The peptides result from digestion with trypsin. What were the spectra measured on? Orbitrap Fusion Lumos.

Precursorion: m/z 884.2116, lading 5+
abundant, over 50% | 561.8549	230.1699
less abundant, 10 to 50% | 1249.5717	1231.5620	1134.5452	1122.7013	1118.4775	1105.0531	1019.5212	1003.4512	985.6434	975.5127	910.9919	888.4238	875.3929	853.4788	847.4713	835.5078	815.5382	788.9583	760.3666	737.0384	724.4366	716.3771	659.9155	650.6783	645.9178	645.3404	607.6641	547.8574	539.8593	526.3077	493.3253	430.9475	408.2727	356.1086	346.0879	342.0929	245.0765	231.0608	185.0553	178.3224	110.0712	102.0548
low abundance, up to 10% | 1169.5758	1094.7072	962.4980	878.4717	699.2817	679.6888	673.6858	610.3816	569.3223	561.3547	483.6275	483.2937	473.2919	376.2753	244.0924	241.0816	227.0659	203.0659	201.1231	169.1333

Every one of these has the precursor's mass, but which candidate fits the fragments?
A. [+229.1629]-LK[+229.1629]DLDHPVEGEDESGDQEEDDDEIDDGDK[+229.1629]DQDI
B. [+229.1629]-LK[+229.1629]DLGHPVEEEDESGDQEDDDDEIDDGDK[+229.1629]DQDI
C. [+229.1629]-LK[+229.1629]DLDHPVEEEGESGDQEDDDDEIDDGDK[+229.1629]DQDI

Which one? B, [+229.1629]-LK[+229.1629]DLGHPVEEEDESGDQEDDDDEIDDGDK[+229.1629]DQDI.

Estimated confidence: 0.90
Assignments: {"561.8549": "b6++", "230.1699": "cleaved tag", "607.6641": "b12+++", "910.9919": "b12++", "1249.5717": "y9", "1122.7013": "b6", "408.2727": "b3++", "724.4366": "b9++", "659.9155": "b8++", "245.0765": "int. ED", "1105.0531": "b16++", "853.4788": "b11++", "737.0384": "b16+++", "1019.5212": "y7", "650.6783": "b13+++", "231.0608": "int. DD", "815.5382": "b3", "847.4713": "y5", "493.3253": "b5++", "788.9583": "b10++", "1134.5452": "y8", "975.5127": "b13++", "102.0548": "imm. E", "645.3404": "int. DGDK[+229.1629]", "526.3077": "b10+++", "346.0879": "int. DDD", "985.6434": "b5", "110.0712": "imm. H", "1231.5620": "y9-H2O", "716.3771": "int. DK[+229.1629]DQ", "227.0659": "int. ED-H2O", "483.6275": "b9+++ isotope", "699.2817": "int. PVEEED", "483.2937": "b9+++", "610.3816": "b7++", "679.6888": "b14+++", "203.0659": "int. DD-CO", "473.2919": "int. K[+229.1629]D", "244.0924": "int. DQ", "569.3223": "b11+++", "1094.7072": "a6", "962.4980": "y6"}